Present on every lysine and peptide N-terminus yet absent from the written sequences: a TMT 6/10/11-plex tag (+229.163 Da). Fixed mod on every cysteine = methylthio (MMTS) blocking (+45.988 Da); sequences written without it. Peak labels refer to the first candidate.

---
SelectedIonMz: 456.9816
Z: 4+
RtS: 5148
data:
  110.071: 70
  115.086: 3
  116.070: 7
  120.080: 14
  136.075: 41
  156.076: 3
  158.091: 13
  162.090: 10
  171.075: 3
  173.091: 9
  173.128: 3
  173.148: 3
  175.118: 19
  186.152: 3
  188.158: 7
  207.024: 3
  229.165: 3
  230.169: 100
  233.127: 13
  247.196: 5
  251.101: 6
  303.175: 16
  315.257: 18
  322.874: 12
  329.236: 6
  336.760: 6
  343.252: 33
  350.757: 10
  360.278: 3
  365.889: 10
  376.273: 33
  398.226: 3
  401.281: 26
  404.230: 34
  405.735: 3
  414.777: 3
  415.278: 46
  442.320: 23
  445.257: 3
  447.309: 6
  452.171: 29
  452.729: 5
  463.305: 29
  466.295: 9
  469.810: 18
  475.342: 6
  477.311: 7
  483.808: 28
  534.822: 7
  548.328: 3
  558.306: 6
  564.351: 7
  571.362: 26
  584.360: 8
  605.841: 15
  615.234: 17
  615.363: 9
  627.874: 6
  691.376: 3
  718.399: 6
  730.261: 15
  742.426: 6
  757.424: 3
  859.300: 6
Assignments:
110.071 immonium H
136.075 immonium Y
158.091 y1-NH3
175.118 y1
207.024 internal CG
230.169 cleaved tag
303.175 y3
315.257 a1
322.874 b4^3
343.252 b1
350.757 b2^2
365.889 b5^3
404.230 b6^3
415.278 b3^2
452.171 y4
452.729 p-NH3^4
483.808 b4^2
548.328 b5^2
605.841 b6^2
615.234 y5
730.261 y6
859.300 y7
Plausible peptides:
- LKEHEDYCGAR - 99%
Formula: C72[13C]8H127N19[15N]2O23S2 | Precursor mass error: -5.0 ppm | Bond coverage: 9 of 10 | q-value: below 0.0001 | Neutral mass: 1823.897 Da | Residues whose order the peaks leave open: G9-A10

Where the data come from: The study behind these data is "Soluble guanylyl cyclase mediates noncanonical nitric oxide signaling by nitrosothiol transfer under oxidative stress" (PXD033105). Species in the dataset: Mus musculus and Rattus norvegicus. Peptides were produced with trypsin as the protease. The instrument was Q Exactive HF.